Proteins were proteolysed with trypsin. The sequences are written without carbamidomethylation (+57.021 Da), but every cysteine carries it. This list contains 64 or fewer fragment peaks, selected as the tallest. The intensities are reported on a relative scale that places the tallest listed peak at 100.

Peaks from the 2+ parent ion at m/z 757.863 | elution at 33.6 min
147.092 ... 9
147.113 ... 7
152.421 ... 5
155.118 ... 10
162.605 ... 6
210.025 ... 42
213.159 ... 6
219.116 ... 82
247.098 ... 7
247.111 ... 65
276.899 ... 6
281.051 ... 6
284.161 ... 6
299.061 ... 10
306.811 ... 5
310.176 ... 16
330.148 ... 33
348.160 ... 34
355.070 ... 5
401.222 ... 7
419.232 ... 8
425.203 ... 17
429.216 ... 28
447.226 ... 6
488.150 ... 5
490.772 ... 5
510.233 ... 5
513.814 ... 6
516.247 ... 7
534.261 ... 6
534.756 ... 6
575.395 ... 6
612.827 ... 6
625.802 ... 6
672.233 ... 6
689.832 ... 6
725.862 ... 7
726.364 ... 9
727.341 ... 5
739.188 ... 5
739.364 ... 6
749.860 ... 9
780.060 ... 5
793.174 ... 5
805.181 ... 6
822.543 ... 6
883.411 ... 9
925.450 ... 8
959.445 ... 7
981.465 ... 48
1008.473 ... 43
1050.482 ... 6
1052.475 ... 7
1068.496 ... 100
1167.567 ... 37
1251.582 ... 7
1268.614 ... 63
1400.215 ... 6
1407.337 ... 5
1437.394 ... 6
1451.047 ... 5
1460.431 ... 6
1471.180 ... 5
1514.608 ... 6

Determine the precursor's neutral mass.
It is 1513.711 Da, since (m/z − 1.00728) × 2 gives that value.

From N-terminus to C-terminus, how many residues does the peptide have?
Length: 14 residues.

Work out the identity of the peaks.
1068.496,y10
219.116,a2
247.111,b2
1268.614,y12
981.465,y9
1167.567,y11
348.160,b3
330.148,b3-H2O
429.216,b4-H2O
425.203,y3
310.176,y2
726.364,precursor-CH4SO^2 M+1
419.232,a4
725.862,precursor-CH4SO^2
1251.582,y12-NH3
516.247,b5-H2O
147.113,y1
1050.482,y10-H2O
534.756,y10^2
739.364,y6
534.261,b5
625.802,y12-H2O^2
447.226,b4
284.161,b3-CH4SO

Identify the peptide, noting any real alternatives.
M(ox)VTVSGGQNTVDYK (prob. 99%)

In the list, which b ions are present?
b2, b3, b4 and b5.